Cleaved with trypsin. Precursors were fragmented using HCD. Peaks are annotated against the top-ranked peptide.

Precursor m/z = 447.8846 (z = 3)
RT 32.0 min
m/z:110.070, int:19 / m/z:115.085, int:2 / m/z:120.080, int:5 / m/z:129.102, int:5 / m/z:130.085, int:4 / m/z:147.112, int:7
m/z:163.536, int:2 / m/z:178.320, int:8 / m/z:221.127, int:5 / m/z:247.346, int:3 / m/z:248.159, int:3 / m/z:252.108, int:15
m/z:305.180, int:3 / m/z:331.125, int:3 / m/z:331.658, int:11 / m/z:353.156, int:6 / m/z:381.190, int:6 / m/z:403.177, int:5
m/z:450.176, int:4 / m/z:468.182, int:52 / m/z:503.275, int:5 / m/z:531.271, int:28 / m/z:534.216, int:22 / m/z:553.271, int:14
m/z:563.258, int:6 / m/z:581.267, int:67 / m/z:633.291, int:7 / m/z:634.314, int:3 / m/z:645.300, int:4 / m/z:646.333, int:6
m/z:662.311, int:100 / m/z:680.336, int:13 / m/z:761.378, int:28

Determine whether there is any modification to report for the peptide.
Yes, it is modified: N-ethylmaleimide on C8.

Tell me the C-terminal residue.
Lysine, symbol K.

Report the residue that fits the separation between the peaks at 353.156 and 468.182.
Taking the difference yields 115.026, in agreement with aspartate (D), residue mass 115.027.

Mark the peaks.
110.070 [imm H] | 129.102 [y1-H2O] | 130.085 [y1-NH3] | 147.112 [y1] | 252.108 [b2] | 331.125 [internal NTD] | 331.658 [y4 2+] | 353.156 [b3] | 381.190 [y5 2+] | 450.176 [b4-H2O] | 468.182 [b4] | 531.271 [y3] | 553.271 [a5] | 563.258 [b5-H2O] | 581.267 [b5] | 662.311 [y4] | 680.336 [b6] | 761.378 [y5]

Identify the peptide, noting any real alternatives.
{"HNTDLVMC[Nethylmaleimide]RK": "confident, 99%"}